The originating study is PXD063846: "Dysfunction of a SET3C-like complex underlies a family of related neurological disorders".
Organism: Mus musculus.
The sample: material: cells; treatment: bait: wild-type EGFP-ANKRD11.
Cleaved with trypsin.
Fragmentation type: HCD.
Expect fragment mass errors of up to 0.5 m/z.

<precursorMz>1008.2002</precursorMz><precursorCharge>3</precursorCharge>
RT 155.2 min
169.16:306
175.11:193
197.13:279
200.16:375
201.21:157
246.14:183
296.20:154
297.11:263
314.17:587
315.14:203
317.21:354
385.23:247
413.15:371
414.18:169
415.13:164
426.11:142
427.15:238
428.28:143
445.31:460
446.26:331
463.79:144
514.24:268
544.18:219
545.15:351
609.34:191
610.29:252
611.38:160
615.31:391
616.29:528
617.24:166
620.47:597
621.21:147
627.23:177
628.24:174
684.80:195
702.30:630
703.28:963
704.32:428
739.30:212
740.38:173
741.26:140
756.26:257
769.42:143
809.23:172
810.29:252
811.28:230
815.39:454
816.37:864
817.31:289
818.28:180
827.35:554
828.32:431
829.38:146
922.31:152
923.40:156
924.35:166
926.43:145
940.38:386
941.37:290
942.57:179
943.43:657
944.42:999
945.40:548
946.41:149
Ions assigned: y(1) 175.11; y(2) 246.14; y(3) 317.21; y(4) 445.31; y(5) 544.18; y(6) 615.31; y(7) 702.30; y(8) 815.39; y(9) 944.42; y(12)^2 620.47; b(2) 200.16; b(3) 314.17; b(4) 413.15; b(5) 514.24; b(6) 627.23; b(7) 756.26; b(8) 827.35; b(9) 940.38; y(4)-H2O 427.15; y(9)-H2O 926.43; b(3)-NH3 297.11; b(6)-NH3 610.29; b(7)-NH3 739.30; b(8)-NH3 810.29; b(9)-NH3 923.40; b(9) 13C 941.37; y(9) 13C 945.40
Candidate: AQNVTLEAILQNATSDNPVVQ(deam)LSAVQAAR, 30%; or AQNVTLEAILQN(deam)ATSDNPVVQLSAVQAAR, 25%; or AQNVTLEAILQ(deam)NATSDNPVVQLSAVQAAR, 15%; or AQNVTLEAILQNATSDNPVVQLSAVQ(deam)AAR, 10%; or another sequence or form, 20%
Positional isomers that this scan does not fully resolve.
Observed mass: 3021.579 Da